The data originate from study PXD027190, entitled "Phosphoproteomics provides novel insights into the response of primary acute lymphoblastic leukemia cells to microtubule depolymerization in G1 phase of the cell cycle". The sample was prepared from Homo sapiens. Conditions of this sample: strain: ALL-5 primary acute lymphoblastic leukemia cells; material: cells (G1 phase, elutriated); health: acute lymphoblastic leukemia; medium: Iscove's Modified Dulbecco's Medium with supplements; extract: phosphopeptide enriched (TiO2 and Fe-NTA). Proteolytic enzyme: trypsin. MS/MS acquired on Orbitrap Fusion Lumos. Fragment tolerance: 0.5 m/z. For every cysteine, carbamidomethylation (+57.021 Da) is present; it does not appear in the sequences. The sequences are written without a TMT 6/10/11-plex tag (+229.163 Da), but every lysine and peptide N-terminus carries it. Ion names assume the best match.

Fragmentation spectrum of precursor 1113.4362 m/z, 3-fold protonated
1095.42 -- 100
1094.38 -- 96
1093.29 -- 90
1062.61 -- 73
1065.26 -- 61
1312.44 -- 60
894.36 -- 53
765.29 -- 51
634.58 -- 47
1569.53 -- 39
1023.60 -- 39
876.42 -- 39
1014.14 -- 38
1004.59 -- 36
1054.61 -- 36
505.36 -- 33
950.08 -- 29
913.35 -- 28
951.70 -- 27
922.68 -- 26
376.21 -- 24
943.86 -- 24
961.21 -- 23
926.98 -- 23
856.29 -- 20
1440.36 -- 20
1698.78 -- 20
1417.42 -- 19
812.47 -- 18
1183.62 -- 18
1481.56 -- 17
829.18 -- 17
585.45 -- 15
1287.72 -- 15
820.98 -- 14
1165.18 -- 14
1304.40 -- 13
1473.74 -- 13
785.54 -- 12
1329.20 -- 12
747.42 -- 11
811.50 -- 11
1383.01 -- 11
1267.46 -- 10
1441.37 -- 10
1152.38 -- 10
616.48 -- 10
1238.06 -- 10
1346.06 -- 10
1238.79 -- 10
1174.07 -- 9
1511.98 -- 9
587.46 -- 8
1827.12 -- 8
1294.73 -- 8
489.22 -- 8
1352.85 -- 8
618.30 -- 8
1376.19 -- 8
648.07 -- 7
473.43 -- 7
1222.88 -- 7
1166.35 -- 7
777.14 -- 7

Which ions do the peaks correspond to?
376.21,y1
505.36,y2
765.29,y4
894.36,y5
1023.60,y6
1152.38,y7
1267.46,y8
820.98,y11++
950.08,y13++
1014.14,y14++
473.43,b2
587.46,b3
1054.61,b7
1183.62,b8
1312.44,b9
1440.36,b10
1569.53,b11
785.54,b11++
1698.78,b12
1094.38,b16++
1222.88,b18++
1287.72,b19++
1352.85,b20++
1417.42,b21++
1174.07,b18-H3PO4++
1238.79,b19-H3PO4++
1304.40,b20-H3PO4++
634.58,y3 or y8++
876.42,y12-H2O++ or y5-H2O
1441.37,b10 isotope

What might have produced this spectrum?
  QDNDT(ph)GNEEQEEEEDDEEEMEEK (confidence 99%)

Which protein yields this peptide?
Probable ATP-dependent RNA helicase DDX10 (DDX10, Q13206), residues 573 to 595.

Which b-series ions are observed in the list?
b2, b3, b7, b8, b9, b10, b11, b12, b16, b18, b19, b20 and b21.

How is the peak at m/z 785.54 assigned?
The annotation at m/z 785.54 is b11++, which stands for the first 11 residues (QDNDTGNEEQE), charge 2+.